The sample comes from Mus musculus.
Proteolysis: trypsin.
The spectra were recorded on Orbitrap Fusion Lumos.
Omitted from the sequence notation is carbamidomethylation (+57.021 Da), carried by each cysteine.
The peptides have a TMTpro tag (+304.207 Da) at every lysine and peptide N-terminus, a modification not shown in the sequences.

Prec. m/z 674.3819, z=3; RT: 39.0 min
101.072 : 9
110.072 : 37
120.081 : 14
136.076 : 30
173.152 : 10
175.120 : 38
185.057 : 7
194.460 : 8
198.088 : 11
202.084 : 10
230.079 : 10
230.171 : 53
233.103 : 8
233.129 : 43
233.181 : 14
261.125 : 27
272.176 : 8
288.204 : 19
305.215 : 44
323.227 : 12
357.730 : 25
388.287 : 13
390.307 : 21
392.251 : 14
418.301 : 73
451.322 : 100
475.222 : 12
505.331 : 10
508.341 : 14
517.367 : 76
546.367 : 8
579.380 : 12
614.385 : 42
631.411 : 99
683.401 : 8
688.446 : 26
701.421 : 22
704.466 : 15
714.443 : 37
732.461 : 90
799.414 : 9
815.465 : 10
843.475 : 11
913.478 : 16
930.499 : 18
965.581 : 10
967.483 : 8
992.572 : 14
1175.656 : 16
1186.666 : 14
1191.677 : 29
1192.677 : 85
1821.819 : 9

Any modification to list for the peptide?
Modifications to report: none.

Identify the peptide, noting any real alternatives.
LVNTPYVDNSYK, probability 99%

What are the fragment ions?
y1 (451.322), b3 (631.411), b4 (732.461), b2 (517.367), b1 (418.301), cleaved tag (305.215), internal PY-28 (233.129), y2 (614.385), b4-18 (714.443), Imm-Y (136.076), internal PY (261.125), y3 (701.421), a1 (390.307), y5 (930.499), a4 (704.466), b6 (992.572), internal PYVD (475.222), y4 (815.465), internal NS (202.084), internal DN (230.079), y3-18 (683.401)

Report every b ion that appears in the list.
b1, b2, b3, b4 and b6.

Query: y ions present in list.
y1, y2, y3, y4 and y5.